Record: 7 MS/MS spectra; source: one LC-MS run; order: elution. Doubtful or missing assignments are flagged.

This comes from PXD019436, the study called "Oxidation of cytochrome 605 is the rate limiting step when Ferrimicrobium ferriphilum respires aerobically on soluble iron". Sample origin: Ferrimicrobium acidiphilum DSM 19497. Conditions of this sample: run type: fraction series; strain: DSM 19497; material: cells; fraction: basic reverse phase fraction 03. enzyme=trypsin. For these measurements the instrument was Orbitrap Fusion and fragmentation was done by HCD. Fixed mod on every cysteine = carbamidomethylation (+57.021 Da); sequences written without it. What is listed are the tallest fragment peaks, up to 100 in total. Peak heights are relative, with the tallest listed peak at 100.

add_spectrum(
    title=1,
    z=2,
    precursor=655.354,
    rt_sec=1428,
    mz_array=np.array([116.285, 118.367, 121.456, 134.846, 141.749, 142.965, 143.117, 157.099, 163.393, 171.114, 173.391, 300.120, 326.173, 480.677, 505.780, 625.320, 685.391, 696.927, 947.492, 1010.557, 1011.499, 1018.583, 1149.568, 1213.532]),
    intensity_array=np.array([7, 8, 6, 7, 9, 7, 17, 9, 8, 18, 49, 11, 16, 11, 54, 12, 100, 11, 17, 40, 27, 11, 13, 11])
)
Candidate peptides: no peptide assigned

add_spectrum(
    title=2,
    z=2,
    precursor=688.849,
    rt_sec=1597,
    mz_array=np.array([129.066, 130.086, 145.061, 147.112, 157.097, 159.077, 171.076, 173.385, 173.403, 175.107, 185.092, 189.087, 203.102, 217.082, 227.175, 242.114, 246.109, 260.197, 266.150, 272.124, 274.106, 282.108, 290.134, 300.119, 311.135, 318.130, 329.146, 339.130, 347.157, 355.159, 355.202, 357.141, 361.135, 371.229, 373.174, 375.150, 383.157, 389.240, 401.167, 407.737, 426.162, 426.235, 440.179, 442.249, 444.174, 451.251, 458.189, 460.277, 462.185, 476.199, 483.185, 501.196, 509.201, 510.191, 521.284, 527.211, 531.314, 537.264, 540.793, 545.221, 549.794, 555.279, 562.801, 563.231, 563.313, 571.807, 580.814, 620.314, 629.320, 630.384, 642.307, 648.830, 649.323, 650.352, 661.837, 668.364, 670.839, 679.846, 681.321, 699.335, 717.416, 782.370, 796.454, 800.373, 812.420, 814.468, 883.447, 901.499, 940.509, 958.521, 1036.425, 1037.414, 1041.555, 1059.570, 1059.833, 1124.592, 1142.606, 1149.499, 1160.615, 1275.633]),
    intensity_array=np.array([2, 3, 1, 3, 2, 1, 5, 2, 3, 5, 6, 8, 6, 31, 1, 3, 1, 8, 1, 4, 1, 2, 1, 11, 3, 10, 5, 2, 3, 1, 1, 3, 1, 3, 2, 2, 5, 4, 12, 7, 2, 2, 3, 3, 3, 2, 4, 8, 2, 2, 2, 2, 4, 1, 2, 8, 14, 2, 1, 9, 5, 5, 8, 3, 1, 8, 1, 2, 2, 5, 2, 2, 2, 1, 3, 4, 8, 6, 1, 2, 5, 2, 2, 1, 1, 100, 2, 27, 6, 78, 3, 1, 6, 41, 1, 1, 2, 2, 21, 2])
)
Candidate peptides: unknown

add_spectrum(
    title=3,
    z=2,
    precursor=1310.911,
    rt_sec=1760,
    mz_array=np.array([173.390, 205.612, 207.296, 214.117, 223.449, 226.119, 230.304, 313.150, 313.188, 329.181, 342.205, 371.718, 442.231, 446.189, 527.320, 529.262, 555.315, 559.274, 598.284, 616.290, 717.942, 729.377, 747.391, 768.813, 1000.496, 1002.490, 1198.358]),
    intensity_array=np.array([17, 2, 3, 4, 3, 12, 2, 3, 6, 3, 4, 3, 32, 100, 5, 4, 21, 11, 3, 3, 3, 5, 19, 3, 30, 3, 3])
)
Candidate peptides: unassigned

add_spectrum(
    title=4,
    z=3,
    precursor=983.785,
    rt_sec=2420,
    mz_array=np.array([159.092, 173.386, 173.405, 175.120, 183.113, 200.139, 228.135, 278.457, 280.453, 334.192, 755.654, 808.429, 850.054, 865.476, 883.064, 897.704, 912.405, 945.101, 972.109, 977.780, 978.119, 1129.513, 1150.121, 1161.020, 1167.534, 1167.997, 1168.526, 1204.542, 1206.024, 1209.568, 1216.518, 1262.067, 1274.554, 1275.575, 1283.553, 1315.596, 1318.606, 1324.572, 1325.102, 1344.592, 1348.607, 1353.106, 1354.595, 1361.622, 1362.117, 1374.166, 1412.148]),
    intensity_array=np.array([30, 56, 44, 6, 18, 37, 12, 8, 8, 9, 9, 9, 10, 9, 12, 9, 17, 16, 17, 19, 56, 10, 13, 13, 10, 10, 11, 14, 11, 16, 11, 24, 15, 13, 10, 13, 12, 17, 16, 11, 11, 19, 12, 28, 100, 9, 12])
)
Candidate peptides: no peptide assigned

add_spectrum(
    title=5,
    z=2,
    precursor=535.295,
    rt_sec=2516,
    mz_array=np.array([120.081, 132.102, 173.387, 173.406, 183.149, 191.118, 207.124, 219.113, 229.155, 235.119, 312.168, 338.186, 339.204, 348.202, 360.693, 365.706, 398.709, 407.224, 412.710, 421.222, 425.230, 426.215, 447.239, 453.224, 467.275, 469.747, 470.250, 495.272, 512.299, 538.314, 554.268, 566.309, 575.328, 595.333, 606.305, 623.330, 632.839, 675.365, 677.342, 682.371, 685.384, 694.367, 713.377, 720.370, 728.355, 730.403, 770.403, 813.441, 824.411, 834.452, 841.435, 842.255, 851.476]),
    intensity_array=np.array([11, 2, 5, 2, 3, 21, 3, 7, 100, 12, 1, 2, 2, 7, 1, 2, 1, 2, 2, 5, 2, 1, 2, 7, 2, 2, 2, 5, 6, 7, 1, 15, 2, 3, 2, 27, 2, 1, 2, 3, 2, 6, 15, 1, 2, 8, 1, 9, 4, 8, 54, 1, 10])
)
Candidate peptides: no confident match

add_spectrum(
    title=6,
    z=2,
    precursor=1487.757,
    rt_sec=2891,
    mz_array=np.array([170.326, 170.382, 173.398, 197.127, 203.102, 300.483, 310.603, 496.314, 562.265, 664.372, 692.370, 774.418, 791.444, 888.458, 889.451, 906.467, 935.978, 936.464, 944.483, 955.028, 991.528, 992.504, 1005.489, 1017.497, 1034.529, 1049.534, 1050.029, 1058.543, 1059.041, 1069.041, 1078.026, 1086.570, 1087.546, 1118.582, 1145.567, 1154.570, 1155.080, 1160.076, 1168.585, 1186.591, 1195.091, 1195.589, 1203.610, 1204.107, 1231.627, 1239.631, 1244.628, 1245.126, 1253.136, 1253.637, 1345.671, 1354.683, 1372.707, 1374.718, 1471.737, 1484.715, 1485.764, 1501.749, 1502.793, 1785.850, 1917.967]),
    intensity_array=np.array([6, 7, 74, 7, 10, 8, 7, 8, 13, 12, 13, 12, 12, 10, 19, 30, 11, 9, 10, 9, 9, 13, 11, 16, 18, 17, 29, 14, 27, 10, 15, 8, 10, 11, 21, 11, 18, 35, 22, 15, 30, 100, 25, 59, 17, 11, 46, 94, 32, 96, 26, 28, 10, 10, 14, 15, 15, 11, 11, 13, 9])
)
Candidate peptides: unassigned

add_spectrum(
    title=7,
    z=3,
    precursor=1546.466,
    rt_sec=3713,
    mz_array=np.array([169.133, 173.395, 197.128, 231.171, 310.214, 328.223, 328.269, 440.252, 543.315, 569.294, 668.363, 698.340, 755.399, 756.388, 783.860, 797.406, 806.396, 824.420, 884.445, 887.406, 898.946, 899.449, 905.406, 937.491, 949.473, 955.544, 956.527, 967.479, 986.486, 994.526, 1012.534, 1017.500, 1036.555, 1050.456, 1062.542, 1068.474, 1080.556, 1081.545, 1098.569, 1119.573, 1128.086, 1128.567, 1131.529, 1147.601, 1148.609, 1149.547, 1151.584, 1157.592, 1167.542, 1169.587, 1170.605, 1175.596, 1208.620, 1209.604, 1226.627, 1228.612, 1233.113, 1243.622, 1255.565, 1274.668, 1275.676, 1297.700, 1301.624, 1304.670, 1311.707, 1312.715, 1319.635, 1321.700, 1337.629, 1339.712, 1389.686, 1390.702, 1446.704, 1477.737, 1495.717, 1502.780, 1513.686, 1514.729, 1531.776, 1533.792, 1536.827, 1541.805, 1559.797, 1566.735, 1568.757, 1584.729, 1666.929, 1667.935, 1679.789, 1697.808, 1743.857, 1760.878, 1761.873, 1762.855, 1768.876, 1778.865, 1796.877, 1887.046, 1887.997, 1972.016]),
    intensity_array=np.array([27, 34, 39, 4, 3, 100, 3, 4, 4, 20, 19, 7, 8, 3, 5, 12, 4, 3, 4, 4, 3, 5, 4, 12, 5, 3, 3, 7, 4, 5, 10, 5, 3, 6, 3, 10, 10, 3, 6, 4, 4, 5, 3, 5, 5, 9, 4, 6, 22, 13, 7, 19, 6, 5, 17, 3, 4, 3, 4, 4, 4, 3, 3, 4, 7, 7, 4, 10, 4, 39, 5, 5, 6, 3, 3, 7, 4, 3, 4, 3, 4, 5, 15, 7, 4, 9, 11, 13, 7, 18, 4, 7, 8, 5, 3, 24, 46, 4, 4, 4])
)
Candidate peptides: no reliable match